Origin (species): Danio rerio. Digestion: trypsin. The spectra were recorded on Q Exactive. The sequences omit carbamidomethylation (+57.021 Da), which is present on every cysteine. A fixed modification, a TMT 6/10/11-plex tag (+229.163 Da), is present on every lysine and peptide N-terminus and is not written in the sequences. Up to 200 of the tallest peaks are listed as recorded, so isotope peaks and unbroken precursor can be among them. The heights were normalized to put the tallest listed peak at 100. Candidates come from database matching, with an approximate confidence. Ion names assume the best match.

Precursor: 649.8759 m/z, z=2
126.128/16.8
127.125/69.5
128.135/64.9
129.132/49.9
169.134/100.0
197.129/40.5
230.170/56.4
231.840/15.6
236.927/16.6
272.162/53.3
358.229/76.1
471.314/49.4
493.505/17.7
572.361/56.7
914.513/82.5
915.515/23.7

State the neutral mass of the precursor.
Mass (neutral) 1297.737 Da, computed as (m/z − 1.00728) × 2.

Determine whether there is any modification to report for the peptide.
No, there is none to report.

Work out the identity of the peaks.
m/z 272.16: y3
m/z 358.23: b1
m/z 471.31: b2
m/z 572.36: b3
m/z 914.51: b6
m/z 169.13: PV-CO internal
m/z 197.13: PV internal
m/z 230.17: whole tag
m/z 126.13: reporter ion
m/z 127.13: reporter ion
m/z 128.14: reporter ion
m/z 129.13: reporter ion
m/z 915.52: b6 M+1

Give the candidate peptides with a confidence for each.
{"QITINDLPVG": "99%"}

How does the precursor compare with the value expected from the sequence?
The expected m/z is 649.8795, making the error -5.5 ppm.

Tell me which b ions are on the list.
b1, b2, b3 and b6.